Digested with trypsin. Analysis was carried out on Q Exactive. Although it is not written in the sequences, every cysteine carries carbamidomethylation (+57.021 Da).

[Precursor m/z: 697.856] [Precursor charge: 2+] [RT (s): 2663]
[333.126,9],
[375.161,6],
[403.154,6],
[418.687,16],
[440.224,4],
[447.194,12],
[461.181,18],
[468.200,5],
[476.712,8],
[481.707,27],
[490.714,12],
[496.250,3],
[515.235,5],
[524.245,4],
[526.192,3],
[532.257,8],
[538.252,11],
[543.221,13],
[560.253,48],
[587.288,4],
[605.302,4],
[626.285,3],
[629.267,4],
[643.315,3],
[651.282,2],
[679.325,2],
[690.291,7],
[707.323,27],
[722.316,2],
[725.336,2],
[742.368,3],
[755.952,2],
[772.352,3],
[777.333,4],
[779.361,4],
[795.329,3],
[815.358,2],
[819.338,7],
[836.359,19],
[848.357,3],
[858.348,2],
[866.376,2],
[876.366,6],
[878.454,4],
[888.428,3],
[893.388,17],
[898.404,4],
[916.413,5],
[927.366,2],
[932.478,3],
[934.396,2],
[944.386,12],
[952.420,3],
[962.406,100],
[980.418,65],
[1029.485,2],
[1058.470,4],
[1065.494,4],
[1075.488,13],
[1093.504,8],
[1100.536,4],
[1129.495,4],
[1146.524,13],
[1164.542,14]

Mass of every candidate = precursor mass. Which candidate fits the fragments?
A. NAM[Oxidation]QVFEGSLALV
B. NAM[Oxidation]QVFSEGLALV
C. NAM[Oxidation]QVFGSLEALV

Option A.

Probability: 0.99
Identified fragments:
b3	333.126
b4	461.181
a5	532.257
b5-NH3	543.221
b5	560.253
a6	679.325
b6-NH3	690.291
b6	707.323
b7-NH3	819.338
b7	836.359
b8-NH3	876.366
b8	893.388
a9	952.420
b9-H2O	962.406
b9	980.418
b10-H2O	1075.488
b10	1093.504
b11-CH4SO	1100.536
b11-H2O	1146.524
b11	1164.542